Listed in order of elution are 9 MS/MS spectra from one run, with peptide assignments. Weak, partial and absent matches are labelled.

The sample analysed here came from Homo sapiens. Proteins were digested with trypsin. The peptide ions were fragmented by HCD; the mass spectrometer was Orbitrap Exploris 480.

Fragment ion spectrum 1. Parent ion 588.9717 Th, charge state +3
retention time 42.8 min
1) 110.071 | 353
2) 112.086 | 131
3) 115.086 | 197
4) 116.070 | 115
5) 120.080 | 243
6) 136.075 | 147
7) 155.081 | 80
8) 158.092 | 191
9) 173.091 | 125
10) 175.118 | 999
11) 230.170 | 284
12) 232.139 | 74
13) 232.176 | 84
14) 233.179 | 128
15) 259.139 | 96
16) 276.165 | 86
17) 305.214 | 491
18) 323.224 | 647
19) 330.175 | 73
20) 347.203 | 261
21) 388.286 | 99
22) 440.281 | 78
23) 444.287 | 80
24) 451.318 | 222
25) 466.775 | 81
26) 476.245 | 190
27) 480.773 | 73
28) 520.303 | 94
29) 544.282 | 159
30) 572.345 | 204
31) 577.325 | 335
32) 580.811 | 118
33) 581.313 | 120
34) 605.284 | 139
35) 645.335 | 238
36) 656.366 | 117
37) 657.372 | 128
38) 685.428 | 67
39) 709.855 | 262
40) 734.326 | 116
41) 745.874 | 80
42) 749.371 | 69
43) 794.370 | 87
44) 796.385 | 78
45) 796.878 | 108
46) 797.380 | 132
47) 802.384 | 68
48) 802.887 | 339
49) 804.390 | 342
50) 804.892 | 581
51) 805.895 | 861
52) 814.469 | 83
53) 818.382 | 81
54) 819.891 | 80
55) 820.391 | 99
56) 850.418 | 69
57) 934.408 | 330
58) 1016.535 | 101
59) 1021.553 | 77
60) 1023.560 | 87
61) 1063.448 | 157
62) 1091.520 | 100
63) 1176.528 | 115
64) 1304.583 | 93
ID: [+304.2071]-RQLEEAEEEATR - 99%
Matched intensity: 39%; Organism: Homo sapiens; Measured neutral mass: 1763.893 Da
Peaks accounted for: {"R-NH3 immonium": 112.09, "y1-NH3": 158.09, "y1": 175.12, "y2-NH3": 259.14, "y2": 276.17, "intact tag": 305.21, "y3-NH3": 330.18, "y3": 347.20, "y4": 476.25, "b5^2+": 480.77, "b2-NH3": 572.35, "b7^2+": 580.81, "b7^2+ isotope": 581.31, "y5": 605.28, "b8^2+": 645.34, "b3-NH3": 685.43, "b9^2+": 709.86, "y6": 734.33, "b4-NH3": 814.47, "y8": 934.41, "y9": 1063.45, "y10": 1176.53, "y11": 1304.58}

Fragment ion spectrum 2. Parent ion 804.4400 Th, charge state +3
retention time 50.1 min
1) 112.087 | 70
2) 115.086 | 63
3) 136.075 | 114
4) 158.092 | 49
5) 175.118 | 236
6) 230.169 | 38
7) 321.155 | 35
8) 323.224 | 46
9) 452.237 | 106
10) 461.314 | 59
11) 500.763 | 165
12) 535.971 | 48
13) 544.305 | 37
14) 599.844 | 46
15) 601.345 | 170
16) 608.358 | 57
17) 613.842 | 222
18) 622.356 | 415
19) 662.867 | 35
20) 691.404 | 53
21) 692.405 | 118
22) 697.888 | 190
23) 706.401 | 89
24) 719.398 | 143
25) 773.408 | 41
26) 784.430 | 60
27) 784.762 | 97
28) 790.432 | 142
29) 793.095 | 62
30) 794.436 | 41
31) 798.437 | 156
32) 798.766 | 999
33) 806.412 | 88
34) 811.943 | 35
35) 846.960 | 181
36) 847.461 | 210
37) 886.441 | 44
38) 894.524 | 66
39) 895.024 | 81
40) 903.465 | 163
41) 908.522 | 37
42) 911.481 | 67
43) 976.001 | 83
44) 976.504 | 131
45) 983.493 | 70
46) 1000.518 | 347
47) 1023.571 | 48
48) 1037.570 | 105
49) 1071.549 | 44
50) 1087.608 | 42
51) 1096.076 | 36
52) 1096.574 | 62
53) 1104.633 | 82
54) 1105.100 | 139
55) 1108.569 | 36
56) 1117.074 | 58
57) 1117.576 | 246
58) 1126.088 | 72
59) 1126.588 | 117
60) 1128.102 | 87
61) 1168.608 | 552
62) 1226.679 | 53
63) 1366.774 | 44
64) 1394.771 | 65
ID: [+304.2071]-REEAPSLRPAPPPISGGGYR - 99%
Matched intensity: 73%; Organism: Homo sapiens; Measured neutral mass: 2410.298 Da
Peaks accounted for: {"R-NH3 immonium": 112.09, "Y immonium": 136.08, "y1-NH3": 158.09, "y1": 175.12, "y2-NH3": 321.16, "y9^2+": 452.24, "b1": 461.31, "y10^2+": 500.76, "b7^2+": 544.31, "b8-NH3^2+": 613.84, "b8^2+": 622.36, "a3": 691.40, "b10-NH3^2+": 697.89, "b10^2+": 706.40, "b3": 719.40, "b4-NH3": 773.41, "b4": 790.43, "precursor-H2O^3+": 798.44, "precursor-NH3^3+": 798.77, "y8": 806.41, "y17^2+": 846.96, "y17^2+ isotope": 847.46, "y9-NH3": 886.44, "y9": 903.47, "b14^2+": 908.52, "y18^2+": 911.48, "y19^2+": 976.00, "y19^2+ isotope": 976.50, "y10-NH3": 983.49, "y10": 1000.52, "b18^2+": 1037.57, "y11": 1071.55, "b7": 1087.61, "y12": 1168.61, "b8-NH3": 1226.68, "b10-NH3": 1394.77}

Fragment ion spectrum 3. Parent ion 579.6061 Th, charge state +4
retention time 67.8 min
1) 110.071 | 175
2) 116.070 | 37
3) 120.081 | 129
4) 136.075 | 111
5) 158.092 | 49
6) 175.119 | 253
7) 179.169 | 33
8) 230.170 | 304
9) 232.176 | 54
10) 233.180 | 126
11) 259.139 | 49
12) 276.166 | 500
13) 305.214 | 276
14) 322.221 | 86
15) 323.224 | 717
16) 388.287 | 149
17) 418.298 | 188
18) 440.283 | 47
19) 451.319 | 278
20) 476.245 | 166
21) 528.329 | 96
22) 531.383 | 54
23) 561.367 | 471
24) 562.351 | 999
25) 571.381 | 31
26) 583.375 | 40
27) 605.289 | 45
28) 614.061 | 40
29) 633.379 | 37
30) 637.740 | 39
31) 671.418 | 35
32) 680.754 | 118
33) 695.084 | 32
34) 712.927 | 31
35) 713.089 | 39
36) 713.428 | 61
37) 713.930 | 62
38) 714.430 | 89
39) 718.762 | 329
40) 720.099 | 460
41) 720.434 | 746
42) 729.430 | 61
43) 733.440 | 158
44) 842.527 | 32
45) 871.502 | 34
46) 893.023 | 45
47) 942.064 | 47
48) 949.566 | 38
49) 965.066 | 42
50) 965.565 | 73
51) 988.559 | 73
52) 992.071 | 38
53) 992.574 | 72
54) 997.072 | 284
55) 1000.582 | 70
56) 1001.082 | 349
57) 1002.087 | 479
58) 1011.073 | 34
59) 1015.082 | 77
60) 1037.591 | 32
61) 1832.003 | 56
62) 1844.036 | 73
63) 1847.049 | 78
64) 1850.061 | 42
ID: [+304.2071]-LLSDK[+304.2071]LK[+304.2071]EAETR - 99%
Matched intensity: 23%; Organism: Homo sapiens; Measured neutral mass: 2314.395 Da
Peaks accounted for: {"y1-NH3": 158.09, "y1": 175.12, "y2-NH3": 259.14, "y2": 276.17, "intact tag": 305.21, "b1": 418.30, "y4": 476.25, "y8^3+": 528.33, "b2": 531.38, "b5^2+": 583.38, "y5": 605.29, "b8^3+": 614.06, "y11^3+": 633.38, "b9^3+": 637.74, "b10^3+": 680.75, "b11^3+": 714.43, "b4": 733.44, "y10^2+": 893.02, "y11^2+": 949.57, "y6": 1037.59}

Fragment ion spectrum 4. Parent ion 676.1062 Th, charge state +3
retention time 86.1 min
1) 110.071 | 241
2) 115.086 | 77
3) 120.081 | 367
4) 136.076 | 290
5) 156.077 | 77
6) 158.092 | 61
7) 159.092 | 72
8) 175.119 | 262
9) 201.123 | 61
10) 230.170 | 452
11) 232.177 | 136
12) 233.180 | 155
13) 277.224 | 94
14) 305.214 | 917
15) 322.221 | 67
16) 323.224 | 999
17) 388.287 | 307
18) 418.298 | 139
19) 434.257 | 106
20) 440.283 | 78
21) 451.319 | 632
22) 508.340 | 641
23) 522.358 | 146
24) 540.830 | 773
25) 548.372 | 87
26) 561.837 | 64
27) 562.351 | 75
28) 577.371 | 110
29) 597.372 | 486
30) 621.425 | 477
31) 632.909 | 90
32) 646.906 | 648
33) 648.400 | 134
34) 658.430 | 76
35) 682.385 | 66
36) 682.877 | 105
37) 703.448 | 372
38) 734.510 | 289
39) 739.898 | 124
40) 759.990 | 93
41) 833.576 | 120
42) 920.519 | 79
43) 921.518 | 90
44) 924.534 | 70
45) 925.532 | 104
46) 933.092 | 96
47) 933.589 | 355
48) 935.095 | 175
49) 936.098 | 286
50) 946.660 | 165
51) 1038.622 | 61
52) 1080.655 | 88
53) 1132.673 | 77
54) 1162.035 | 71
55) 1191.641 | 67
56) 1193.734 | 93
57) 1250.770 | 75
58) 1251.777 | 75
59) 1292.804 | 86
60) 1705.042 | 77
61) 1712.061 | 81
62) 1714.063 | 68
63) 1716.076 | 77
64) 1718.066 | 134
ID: [+304.2071]-EK[+304.2071]VDLVLLGK[+304.2071] - 99%
Matched intensity: 46%; Organism: Homo sapiens; Measured neutral mass: 2025.297 Da
Peaks accounted for: {"intact tag": 305.21, "b1": 434.26, "y1": 451.32, "y2": 508.34, "b4^2+": 540.83, "b5^2+": 597.37, "y3": 621.43, "b6^2+": 646.91, "b7^2+": 703.45, "y4": 734.51, "b8^2+": 759.99, "y5": 833.58, "y6": 946.66, "b4": 1080.66, "b5": 1193.73, "b6": 1292.80}

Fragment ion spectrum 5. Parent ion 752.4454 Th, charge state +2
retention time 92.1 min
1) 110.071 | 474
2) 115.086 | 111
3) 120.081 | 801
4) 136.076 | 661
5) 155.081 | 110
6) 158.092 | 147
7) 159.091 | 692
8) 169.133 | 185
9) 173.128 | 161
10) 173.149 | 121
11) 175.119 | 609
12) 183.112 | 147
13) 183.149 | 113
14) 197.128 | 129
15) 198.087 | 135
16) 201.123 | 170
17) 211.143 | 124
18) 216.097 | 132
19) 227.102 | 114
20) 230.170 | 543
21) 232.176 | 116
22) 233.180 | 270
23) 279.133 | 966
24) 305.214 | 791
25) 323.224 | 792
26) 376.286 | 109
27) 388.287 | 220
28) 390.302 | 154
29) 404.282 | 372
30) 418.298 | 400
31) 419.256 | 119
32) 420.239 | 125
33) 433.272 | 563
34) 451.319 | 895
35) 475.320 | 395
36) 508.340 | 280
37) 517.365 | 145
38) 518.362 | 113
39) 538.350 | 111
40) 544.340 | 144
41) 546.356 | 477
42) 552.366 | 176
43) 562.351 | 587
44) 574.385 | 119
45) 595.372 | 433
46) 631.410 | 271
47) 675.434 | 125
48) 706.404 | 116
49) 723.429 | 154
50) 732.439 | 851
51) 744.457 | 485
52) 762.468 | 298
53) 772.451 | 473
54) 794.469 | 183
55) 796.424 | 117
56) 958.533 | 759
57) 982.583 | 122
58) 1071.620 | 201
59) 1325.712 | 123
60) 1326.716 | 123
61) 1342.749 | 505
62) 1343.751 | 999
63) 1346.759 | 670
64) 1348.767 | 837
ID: [+304.2071]-QLPEPLISFR - 98%
Matched intensity: 29%; Organism: Homo sapiens; Measured neutral mass: 1502.876 Da
Peaks accounted for: {"F immonium": 120.08, "y1-NH3": 158.09, "y1": 175.12, "intact tag": 305.21, "b1": 433.27, "a2": 518.36, "b2": 546.36, "y6": 732.44, "a4": 744.46, "b4": 772.45, "y8": 958.53, "b6": 982.58, "y9": 1071.62}

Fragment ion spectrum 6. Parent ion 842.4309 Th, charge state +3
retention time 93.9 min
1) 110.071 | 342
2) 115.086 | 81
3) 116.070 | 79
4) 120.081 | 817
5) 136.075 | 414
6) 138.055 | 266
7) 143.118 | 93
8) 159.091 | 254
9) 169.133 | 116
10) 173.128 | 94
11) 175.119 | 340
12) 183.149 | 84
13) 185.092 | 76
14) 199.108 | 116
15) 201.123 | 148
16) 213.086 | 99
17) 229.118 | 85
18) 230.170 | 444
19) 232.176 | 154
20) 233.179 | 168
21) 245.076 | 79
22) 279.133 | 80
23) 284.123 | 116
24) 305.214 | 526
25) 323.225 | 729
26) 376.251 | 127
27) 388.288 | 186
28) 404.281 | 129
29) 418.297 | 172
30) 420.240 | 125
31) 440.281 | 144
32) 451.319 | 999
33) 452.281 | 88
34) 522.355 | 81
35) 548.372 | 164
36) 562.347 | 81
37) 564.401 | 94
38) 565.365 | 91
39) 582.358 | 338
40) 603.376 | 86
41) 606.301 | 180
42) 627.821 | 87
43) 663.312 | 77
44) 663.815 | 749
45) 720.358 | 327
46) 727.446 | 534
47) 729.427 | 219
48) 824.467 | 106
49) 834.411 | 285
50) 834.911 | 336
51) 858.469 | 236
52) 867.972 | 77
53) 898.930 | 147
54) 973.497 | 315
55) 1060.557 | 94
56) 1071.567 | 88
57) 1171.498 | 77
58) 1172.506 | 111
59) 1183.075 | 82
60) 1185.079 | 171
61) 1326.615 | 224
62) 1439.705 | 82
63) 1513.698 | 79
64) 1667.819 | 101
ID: [+304.2071]-DRTQQYDDLIDEFMK[+304.2071] - 99%
Matched intensity: 50%; Organism: Homo sapiens; Measured neutral mass: 2524.271 Da
Peaks accounted for: {"F immonium": 120.08, "Y immonium": 136.08, "internal DL-CO": 201.12, "internal DL": 229.12, "internal DE": 245.08, "intact tag": 305.21, "b1": 420.24, "y1": 451.32, "y2": 582.36, "b7^2+": 606.30, "b8^2+": 663.82, "b9^2+": 720.36, "y3": 729.43, "b11^2+": 834.41, "b11^2+ isotope": 834.91, "y4": 858.47, "b12^2+": 898.93, "y5": 973.50, "b8": 1326.62, "b9": 1439.71, "b11": 1667.82}

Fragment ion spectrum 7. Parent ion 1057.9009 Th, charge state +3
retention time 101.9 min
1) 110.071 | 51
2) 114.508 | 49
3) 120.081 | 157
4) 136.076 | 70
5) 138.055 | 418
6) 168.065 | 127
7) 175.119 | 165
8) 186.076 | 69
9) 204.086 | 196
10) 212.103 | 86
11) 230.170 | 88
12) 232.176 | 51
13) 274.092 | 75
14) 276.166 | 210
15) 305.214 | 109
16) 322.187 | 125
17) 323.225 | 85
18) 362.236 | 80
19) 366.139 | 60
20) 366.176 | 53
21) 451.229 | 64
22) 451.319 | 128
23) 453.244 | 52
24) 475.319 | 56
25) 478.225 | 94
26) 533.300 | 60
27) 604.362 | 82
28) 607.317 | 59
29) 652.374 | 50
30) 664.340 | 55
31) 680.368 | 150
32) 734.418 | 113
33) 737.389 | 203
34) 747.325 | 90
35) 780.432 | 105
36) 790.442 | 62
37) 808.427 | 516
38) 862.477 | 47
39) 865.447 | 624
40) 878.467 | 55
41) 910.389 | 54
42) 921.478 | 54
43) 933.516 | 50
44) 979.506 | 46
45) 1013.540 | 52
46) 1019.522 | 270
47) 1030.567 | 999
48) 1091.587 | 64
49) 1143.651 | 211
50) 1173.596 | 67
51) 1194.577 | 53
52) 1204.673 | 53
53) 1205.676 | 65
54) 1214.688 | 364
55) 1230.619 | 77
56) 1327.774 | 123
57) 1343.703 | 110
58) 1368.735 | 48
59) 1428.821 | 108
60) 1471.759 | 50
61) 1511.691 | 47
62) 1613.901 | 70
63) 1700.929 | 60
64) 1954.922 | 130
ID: [+304.2071]-GGGGFGAGPGPGGLQSGQTIALPAQGLIEFR - 99%
Matched intensity: 65%; Organism: Homo sapiens; Measured neutral mass: 3170.681 Da
Peaks accounted for: {"F immonium": 120.08, "y1": 175.12, "internal GPG": 212.10, "intact tag": 305.21, "y2": 322.19, "b1": 362.24, "internal PGPGG": 366.18, "y3": 451.23, "internal PGGLQ": 453.24, "b4": 533.30, "a5": 652.37, "b5": 680.37, "y6": 734.42, "b6": 737.39, "a7": 780.43, "b7": 808.43, "y7": 862.48, "b8": 865.45, "y8": 933.52, "y9-NH3": 1013.54, "b10": 1019.52, "y9": 1030.57, "y10": 1143.65, "b12": 1173.60, "y11": 1214.69, "b13": 1230.62, "y12": 1327.77, "b14": 1343.70, "y13": 1428.82, "b15": 1471.76, "y15": 1613.90, "y16": 1700.93}

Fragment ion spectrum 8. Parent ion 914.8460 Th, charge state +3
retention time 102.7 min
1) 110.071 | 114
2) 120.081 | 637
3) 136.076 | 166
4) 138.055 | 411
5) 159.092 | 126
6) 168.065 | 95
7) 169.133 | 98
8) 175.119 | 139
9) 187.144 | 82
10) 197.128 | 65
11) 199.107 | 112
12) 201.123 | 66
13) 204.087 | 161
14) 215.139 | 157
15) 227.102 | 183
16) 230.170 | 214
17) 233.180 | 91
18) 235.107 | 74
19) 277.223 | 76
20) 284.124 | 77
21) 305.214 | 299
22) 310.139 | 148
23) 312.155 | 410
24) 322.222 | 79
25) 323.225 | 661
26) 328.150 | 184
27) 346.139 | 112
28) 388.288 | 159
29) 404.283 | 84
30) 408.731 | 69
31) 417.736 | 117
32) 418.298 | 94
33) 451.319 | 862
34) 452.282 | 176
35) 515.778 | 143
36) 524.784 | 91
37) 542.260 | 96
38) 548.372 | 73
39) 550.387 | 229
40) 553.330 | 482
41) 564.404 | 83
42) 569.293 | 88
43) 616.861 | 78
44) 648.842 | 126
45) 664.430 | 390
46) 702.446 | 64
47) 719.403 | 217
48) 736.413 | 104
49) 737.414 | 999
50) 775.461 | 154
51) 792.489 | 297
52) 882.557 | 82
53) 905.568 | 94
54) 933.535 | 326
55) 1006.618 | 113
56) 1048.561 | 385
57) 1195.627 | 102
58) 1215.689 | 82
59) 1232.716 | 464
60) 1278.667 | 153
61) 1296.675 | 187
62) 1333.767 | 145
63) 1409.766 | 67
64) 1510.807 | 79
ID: [+304.2071]-FTPSPVDFTITPETLQNVK[+304.2071] - 99%
Matched intensity: 68%; Organism: Homo sapiens; Measured neutral mass: 2741.516 Da
Peaks accounted for: {"F immonium": 120.08, "internal PV-CO": 169.13, "internal TI-CO": 187.14, "internal PV": 197.13, "internal TP": 199.11, "internal TI": 215.14, "internal PE": 227.10, "intact tag": 305.21, "internal TPE-H2O": 310.14, "internal PVD": 312.16, "internal TPE": 328.15, "y1": 451.32, "b1": 452.28, "y2": 550.39, "b2": 553.33, "internal PETLQ": 569.29, "y8^2+": 616.86, "y3": 664.43, "b4-H2O": 719.40, "b4": 737.41, "y4-NH3": 775.46, "y4": 792.49, "y5": 905.57, "b6": 933.54, "y6": 1006.62, "b7": 1048.56, "b8": 1195.63, "y8-NH3": 1215.69, "y8": 1232.72, "b9-H2O": 1278.67, "b9": 1296.68, "y9": 1333.77, "b10": 1409.77, "b11": 1510.81}

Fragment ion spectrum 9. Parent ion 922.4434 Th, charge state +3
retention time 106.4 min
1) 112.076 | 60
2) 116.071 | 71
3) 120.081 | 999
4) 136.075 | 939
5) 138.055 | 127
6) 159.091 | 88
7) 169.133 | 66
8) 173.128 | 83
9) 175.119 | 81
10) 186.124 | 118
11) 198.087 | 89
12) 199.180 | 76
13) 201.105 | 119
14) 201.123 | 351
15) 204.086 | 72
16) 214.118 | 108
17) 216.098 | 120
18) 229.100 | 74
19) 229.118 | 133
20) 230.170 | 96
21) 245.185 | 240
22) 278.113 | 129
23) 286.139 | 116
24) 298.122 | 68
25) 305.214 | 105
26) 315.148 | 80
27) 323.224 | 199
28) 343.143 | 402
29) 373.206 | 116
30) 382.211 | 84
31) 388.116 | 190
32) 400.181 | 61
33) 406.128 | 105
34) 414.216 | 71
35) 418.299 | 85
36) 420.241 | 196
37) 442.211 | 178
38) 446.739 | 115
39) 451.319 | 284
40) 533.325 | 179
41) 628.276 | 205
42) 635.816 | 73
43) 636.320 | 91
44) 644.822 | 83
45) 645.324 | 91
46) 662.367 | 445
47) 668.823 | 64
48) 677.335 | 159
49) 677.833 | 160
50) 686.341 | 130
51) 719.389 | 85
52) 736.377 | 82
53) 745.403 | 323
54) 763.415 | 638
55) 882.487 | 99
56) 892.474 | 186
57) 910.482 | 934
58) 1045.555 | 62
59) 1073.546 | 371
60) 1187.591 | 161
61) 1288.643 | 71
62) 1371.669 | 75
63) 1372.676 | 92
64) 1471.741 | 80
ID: [+304.2071]-DIETFYNTTVEEM[+15.9949]PMNVADLI - 55%; alternatively [+304.2071]-DIETFYNTTVEEMPM[+15.9949]NVADLI - 35%
Same sequence; the site is what is uncertain.
Organism: Homo sapiens; Measured neutral mass: 2764.308 Da
Peaks accounted for, taking the likeliest candidate: {"F immonium": 120.08, "Y immonium": 136.08, "internal TV-CO": 173.13, "internal NV-CO": 186.12, "internal NT-H2O": 198.09, "internal PM-CO": 201.11, "internal TV": 201.12, "internal NV": 214.12, "internal NT": 216.10, "internal PM": 229.10, "internal VE": 229.12, "y2": 245.19, "internal YN": 278.11, "internal VAD": 286.14, "intact tag": 305.21, "internal PMN": 343.14, "internal EEM[+15.9949]-H2O": 388.12, "internal NVAD": 400.18, "internal EEM[+15.9949]": 406.13, "b1": 420.24, "internal PMNV": 442.21, "b2": 533.33, "internal PMNVAD": 628.28, "b3": 662.37, "b4-H2O": 745.40, "b4": 763.42, "a5": 882.49, "b5-H2O": 892.47, "b5": 910.48, "a6": 1045.56, "b6": 1073.55, "b7": 1187.59, "b8": 1288.64, "b9-H2O": 1371.67, "b9-H2O isotope": 1372.68}